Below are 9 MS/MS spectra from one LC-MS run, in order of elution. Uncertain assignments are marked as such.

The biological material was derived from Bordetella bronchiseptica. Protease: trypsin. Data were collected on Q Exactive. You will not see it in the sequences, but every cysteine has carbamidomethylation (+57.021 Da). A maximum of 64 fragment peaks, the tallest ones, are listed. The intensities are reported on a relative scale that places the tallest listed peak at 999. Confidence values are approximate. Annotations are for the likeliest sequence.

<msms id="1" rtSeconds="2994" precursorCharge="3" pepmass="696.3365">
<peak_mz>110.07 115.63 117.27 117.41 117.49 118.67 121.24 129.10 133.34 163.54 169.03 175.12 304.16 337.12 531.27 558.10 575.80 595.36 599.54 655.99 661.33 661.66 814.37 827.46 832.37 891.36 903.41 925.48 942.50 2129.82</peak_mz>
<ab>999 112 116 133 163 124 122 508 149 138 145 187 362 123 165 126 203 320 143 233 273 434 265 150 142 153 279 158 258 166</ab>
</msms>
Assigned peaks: no assignments
Peptide: no confident match

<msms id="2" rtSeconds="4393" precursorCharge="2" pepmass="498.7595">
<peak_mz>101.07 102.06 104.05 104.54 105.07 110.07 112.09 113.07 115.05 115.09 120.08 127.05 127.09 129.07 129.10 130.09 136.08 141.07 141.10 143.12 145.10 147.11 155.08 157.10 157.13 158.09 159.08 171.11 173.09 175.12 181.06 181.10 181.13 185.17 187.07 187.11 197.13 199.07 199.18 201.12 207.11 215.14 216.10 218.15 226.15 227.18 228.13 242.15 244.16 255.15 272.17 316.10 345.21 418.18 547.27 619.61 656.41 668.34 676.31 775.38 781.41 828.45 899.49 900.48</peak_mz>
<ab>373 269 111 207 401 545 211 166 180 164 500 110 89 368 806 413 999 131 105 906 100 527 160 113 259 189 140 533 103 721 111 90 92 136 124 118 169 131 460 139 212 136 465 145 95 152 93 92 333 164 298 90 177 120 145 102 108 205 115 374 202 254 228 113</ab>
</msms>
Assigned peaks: no assignments
Peptide: not identified

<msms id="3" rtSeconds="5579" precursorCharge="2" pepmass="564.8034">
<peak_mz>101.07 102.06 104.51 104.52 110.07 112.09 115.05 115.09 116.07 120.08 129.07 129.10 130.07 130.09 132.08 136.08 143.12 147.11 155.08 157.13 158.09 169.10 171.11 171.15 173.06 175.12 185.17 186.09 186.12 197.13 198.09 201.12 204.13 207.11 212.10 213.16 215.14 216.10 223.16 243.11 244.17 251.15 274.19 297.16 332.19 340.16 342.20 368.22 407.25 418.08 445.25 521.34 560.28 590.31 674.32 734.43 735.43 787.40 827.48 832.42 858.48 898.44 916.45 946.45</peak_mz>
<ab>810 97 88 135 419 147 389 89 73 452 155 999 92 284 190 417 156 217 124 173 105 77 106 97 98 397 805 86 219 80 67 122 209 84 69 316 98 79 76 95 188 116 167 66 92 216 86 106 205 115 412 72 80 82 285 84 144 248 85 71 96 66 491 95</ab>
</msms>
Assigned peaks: no assignments
Peptide: unassigned

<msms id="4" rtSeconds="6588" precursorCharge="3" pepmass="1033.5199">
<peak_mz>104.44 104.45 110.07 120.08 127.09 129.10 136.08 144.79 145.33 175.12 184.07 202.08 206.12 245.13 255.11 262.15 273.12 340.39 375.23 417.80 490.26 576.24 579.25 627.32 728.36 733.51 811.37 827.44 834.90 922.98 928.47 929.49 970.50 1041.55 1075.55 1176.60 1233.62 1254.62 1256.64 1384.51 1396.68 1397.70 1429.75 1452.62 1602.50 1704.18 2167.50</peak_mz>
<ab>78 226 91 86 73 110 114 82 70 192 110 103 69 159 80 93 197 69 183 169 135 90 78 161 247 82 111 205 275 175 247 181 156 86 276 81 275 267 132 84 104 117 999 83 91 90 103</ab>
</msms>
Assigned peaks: no assignments
Peptide: unassigned

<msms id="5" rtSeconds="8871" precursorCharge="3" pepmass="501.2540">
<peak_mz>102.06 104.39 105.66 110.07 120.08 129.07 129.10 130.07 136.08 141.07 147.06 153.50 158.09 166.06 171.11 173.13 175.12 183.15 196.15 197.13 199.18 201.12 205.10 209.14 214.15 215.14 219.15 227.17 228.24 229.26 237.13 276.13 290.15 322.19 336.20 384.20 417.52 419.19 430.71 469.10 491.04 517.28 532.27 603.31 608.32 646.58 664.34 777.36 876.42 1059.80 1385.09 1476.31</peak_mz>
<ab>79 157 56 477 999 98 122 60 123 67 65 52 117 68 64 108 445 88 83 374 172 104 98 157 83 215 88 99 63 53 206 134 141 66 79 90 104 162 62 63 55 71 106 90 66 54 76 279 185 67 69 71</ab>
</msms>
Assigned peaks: no assignments
Peptide: no reliable match

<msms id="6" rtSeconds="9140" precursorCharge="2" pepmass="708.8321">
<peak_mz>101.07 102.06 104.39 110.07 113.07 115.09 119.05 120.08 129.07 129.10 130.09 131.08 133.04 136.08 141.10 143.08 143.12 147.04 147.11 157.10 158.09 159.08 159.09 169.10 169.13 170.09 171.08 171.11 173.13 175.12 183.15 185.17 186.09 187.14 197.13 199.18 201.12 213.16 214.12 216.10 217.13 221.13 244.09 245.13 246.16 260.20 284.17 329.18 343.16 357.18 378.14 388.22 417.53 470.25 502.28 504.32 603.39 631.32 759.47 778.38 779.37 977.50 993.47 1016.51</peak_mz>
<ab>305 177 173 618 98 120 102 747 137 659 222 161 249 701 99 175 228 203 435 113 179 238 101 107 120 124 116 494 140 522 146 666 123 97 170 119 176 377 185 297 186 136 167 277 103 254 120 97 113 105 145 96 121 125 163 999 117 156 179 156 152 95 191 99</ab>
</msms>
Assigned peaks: no assignments
Peptide: no reliable match

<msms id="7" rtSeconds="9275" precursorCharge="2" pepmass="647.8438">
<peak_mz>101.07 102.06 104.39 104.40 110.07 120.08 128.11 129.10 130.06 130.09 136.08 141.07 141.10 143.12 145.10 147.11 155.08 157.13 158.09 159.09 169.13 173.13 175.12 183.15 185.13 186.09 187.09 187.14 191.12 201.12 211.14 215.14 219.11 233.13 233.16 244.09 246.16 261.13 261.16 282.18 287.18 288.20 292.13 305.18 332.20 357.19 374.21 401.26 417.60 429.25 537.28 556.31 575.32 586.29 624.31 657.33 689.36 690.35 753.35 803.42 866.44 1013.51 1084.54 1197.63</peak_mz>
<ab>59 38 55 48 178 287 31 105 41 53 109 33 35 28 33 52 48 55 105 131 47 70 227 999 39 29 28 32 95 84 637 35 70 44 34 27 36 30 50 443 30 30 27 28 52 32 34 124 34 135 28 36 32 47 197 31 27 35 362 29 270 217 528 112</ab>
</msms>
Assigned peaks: no assignments
Peptide: unassigned

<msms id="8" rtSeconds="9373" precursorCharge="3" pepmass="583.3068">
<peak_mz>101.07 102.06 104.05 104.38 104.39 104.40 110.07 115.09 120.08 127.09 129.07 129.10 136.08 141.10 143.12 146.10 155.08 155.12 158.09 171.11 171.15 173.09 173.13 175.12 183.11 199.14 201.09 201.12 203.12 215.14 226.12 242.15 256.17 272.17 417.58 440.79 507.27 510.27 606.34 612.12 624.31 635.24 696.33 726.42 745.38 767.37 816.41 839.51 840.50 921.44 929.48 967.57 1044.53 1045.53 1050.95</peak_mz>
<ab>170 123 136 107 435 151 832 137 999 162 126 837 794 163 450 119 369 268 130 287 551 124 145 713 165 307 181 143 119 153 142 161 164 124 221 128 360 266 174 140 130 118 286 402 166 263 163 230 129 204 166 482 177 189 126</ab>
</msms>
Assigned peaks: 175.12 y1+ +R | 507.27 y4+ +FGQ | 745.38 y6+ +TH | 816.41 y7+ +A | 929.48 y8+ +L | 1044.53 y9+ +D | 158.09 y1-NH3+ | 183.11 b2-NH3+ | 101.07 imm(Q) | 102.06 imm(E) | 110.07 imm(H) | 120.08 imm(F) | 136.08 imm(Y) | 1045.53 y9+ isotope
Peptide: KAEYLVDLATHFGQR [0.85]
Molecular formula: C79H122N22O23
Explained intensity: 35%

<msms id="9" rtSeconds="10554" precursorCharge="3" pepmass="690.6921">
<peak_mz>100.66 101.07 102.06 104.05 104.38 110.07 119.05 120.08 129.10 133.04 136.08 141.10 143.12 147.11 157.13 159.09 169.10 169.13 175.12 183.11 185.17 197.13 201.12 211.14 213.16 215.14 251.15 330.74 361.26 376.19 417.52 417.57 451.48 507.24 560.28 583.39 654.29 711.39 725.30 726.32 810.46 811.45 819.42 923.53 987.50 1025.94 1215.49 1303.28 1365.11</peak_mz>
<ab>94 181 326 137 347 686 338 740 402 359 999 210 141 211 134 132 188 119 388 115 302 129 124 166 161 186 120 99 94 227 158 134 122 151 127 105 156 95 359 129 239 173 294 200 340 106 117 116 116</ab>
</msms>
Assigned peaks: 175.12 y1+ +R | 560.28 y4+ +WAQ | 819.42 y7+ +GTT | 987.50 y9+ +PA | 213.16 b2+ +VI | 810.46 b7+ | 923.53 b8+ +I | 185.17 a2+ | 101.07 imm(Q) | 102.06 imm(E) | 110.07 imm(H) | 120.08 imm(F) | 133.04 imm(C(cam)) | 159.09 imm(W)
Peptide: VILFHEAICPAGTTWAQR [0.90]
Molecular formula: C94H144N26O25S
Explained intensity: 40%